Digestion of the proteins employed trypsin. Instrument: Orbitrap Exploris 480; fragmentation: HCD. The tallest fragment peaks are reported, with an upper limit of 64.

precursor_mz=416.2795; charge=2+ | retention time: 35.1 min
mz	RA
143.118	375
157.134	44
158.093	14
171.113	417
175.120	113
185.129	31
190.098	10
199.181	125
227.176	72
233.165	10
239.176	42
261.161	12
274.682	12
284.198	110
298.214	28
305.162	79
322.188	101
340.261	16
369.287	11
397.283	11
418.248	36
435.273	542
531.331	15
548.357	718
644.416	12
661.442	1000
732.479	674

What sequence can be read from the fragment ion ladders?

The precursor has m/z 416.2795 and charge 2+, which gives a neutral mass of 830.544 Da.

Series: y; read from: C-terminus; start: water plus a proton (19.018):
y1 175.120: +156.102 = R
y2 322.188: +147.068 = F
y3 435.273: +113.085 = L/I
y4 548.357: +113.084 = L/I
y5 661.442: +113.085 = L/I
y6 732.479: +71.037 = A
MH+ exceeds the last y ion by 99.07, corresponding to V

b series, reading in from the N-terminus, initial value a proton (1.007):
b2 171.113: +170.106 = a gap that fits A + V, or G + L/I (order open)
b3 284.198: +113.085 = L/I
b4 397.283: +113.085 = L/I
Gap from the last b ion to MH+ - H2O: 416.26 = a stretch that the mass alone does not identify

The matched peptide reads VALLIFR and has a calculated mass of 830.538 Da. These steps cannot tell L from I.

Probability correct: 99%
Fragment annotation:
| m/z | ion |
|---|---|
| 175.120 | y1 |
| 322.188 | y2 |
| 435.273 | y3 |
| 548.357 | y4 |
| 274.682 | y4^2 |
| 661.442 | y5 |
| 732.479 | y6 |
| 171.113 | b2 |
| 284.198 | b3 |
| 397.283 | b4 |
| 158.093 | y1-NH3 |
| 305.162 | y2-NH3 |
| 418.248 | y3-NH3 |
| 531.331 | y4-NH3 |
| 644.416 | y5-NH3 |
| 143.118 | a2 |
| 369.287 | a4 |
| 157.134 | internal AL-CO |
| 185.129 | internal AL |
| 199.181 | internal LL-CO |
| 227.176 | internal LL |
| 233.165 | internal IF-CO |
| 261.161 | internal IF |
| 298.214 | internal ALL |
| 340.261 | internal LLI |